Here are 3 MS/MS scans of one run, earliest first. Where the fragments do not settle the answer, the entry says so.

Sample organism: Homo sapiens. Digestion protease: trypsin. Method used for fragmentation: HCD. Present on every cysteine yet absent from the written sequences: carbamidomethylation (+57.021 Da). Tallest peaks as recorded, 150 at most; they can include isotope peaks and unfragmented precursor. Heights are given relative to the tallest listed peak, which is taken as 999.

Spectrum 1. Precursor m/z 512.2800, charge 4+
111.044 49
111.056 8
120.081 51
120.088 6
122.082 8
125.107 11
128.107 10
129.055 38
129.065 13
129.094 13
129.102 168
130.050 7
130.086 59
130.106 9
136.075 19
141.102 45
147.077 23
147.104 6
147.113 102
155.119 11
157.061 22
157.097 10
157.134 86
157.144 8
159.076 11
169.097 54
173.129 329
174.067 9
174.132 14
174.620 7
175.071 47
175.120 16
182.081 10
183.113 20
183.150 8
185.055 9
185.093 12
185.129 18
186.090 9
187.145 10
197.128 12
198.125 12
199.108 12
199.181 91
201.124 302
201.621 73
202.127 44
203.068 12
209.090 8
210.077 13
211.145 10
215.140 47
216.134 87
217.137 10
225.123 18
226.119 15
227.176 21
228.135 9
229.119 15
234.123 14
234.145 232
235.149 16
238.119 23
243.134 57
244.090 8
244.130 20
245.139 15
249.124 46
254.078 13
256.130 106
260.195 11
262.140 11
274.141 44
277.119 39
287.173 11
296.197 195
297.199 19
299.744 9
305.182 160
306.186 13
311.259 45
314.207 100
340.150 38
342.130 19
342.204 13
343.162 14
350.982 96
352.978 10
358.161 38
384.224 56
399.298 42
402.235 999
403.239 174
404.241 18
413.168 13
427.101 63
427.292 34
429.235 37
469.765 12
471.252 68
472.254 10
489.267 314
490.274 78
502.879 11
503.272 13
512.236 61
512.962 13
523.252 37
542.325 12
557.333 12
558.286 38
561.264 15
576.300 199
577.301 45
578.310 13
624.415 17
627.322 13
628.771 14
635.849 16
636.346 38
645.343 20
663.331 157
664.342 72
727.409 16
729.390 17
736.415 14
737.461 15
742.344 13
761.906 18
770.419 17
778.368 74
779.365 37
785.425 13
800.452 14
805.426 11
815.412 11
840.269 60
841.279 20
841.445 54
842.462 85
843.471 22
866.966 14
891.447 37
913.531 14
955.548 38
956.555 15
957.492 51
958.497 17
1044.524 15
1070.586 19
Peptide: ISLLN[Deamidated]KDKIELDSSSPASK - 0.99
Annotated peaks: 129.102 y1-H2O, 130.086 y1-NH3, 130.106 y1-H2O isotope, 141.102 PA-CO internal, 147.077 SS-CO internal, 147.113 y1, 157.061 SS-H2O internal, 157.097 SP-CO internal, 159.076 AS internal, 169.097 PA internal, 173.129 a2, 174.132 a2 isotope, 175.071 SS internal, 183.113 b2-H2O, 185.055 DS-H2O internal, 185.093 SP internal, 199.181 LL-CO internal, 201.124 b2, 201.621 y4++, 202.127 b2 isotope, 203.068 DS internal, 215.140 IE-CO internal, 216.134 y2-H2O, 217.137 y2-H2O isotope, 225.123 IE-H2O internal, 227.176 LL internal, 229.119 LN[Deamidated] internal, 234.145 y2, 235.149 y2 isotope, 238.119 SPA-H2O internal, 243.134 IE internal, 244.130 N[Deamidated]K internal, 245.139 y5++, 256.130 SPA internal, 287.173 y3-H2O, 296.197 b3-H2O, 297.199 b3-H2O isotope, 305.182 y3, 306.186 y3 isotope, 314.207 b3, 340.150 ELD-H2O internal, 342.204 LLN[Deamidated] internal, 343.162 SSPA internal, 358.161 ELD internal, 384.224 y4-H2O, 399.298 a4, 402.235 y4, 403.239 y4 isotope, 404.241 y4 2nd isotope, 427.292 b4, 429.235 SLLN[Deamidated] internal, 471.252 y5-H2O, 472.254 y5-H2O isotope, 489.267 y5, 490.274 y5 isotope, 558.286 y6-H2O, 576.300 y6, 577.301 y6 isotope, 663.331 y7, 770.419 b14-H2O++, 891.447 y9, 913.531 b8

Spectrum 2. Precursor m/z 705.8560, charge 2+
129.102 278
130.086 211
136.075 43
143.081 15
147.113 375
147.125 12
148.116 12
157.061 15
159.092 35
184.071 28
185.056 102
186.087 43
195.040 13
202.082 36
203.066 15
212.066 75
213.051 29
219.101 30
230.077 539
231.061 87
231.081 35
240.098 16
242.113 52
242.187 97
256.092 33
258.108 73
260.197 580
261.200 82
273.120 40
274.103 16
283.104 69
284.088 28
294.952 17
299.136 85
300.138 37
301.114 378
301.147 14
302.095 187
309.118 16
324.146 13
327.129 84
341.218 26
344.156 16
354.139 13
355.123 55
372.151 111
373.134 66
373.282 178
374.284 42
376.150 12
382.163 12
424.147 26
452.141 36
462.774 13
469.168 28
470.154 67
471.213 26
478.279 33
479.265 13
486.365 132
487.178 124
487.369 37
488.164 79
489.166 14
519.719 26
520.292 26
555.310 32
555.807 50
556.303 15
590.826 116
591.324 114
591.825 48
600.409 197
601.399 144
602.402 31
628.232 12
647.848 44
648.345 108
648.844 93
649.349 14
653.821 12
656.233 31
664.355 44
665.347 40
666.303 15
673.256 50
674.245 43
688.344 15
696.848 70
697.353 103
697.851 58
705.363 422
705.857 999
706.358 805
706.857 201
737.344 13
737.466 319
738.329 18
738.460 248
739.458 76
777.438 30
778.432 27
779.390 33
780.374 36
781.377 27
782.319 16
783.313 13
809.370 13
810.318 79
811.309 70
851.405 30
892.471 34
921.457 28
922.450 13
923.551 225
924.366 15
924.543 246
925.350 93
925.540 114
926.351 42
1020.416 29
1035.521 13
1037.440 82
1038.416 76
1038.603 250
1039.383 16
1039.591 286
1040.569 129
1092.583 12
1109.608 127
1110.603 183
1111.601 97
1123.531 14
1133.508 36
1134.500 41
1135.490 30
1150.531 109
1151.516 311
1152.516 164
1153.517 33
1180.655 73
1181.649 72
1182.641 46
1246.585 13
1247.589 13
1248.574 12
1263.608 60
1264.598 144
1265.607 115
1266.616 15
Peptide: DN[Deamidated]AADWHNLILK - 0.50 or DNAADWHNLILK picked at isotope +1 - 0.30 or DNAADWHN[Deamidated]LILK - 0.15
Annotated peaks for the first candidate: 129.102 y1-H2O, 130.086 y1-NH3, 143.081 AA internal, 147.113 y1, 148.116 y1 isotope, 159.092 imm. W, 203.066 a2, 213.051 b2-H2O, 231.061 b2, 242.187 y2-H2O, 258.108 N[Deamidated]AA internal, 260.197 y2, 261.200 y2 isotope, 274.103 a3, 284.088 b3-H2O, 302.095 b3, 324.146 WH internal, 341.218 NLI internal, 355.123 b4-H2O, 373.134 b4, 373.282 y3, 374.284 y3 isotope, 470.154 b5-H2O, 478.279 HNLI internal, 486.365 y4, 487.369 y4 isotope, 488.164 b5, 489.166 b5 isotope, 519.719 b9++, 555.310 y9++, 590.826 y10++, 591.324 y10++ isotope, 591.825 y10++ 2nd isotope, 600.409 y5, 648.345 y11++, 648.844 y11++ isotope, 649.349 y11++ 2nd isotope, 656.233 b6-H2O, 674.245 b6, 696.848 p-H2O++, 697.353 p-NH3++, 697.851 p-NH3++ isotope, 705.857 p++, 706.358 p++ isotope, 706.857 p++ 2nd isotope, 737.466 y6, 811.309 b7, 923.551 y7, 925.350 b8, 926.351 b8 isotope, 1020.416 b9-H2O, 1038.416 b9, 1092.583 y9-NH3, 1109.608 y9, 1133.508 b10-H2O, 1134.500 b10-NH3, 1151.516 b10, 1152.516 b10 isotope, 1153.517 b10 2nd isotope, 1180.655 y10, 1181.649 y10 isotope, 1246.585 b11-H2O, 1247.589 b11-H2O isotope, 1264.598 b11, 1265.607 b11 isotope, 1266.616 b11 2nd isotope

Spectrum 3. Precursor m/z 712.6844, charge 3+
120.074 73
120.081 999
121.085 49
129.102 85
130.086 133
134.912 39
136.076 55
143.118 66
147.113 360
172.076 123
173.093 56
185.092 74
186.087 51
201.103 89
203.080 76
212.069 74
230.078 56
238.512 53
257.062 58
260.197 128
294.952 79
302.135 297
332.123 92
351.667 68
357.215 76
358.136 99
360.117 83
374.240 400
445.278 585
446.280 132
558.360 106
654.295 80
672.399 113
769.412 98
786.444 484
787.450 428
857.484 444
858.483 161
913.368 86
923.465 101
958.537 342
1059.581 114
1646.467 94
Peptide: [Carbamyl]-WETLNDAGFTTANNIANLK - 0.99
Annotated peaks: 120.081 imm. F, 121.085 imm. F isotope, 129.102 y1-H2O, 130.086 y1-NH3, 147.113 y1, 173.093 TA internal, 186.087 AN internal, 230.078 ND internal, 260.197 y2, 357.215 y3-NH3, 358.136 NDAG internal, 374.240 y3, 445.278 y4, 446.280 y4 isotope, 558.360 y5, 672.399 y6, 786.444 y7, 787.450 y7 isotope, 857.484 y8, 858.483 y8 isotope, 913.368 b8-NH3, 958.537 y9, 1059.581 y10